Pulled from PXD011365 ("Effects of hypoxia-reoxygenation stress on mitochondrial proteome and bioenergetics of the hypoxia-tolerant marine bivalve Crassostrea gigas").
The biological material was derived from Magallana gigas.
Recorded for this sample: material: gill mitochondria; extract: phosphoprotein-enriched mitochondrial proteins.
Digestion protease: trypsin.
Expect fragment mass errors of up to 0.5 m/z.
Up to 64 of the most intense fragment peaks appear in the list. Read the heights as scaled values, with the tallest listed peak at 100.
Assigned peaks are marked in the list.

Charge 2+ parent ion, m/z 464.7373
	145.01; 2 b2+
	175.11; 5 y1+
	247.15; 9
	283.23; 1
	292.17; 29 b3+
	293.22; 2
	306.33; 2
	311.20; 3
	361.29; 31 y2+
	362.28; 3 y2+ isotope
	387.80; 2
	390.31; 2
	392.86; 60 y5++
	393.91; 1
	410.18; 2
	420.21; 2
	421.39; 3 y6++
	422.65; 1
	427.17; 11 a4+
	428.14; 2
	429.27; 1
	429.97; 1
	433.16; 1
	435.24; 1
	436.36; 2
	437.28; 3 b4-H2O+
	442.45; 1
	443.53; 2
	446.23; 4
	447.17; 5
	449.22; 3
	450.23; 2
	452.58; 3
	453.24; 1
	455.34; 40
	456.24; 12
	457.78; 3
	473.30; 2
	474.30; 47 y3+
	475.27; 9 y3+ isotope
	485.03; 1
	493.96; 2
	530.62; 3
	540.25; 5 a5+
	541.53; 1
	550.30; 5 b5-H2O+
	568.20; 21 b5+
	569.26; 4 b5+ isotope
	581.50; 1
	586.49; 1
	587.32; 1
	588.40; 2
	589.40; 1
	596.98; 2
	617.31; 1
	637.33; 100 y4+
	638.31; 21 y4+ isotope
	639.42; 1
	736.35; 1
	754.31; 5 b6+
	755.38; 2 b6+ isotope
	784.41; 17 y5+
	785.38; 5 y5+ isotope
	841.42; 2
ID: SGFYIWR
Conf.: very high, 99%
Modifications: none
Formula: C46H61N11O10
Calculated monoisotopic mass: 927.4603 Da
Matched intensity: 74%
Bonds covered: 6 of 6
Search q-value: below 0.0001
Stretches of unproven order: none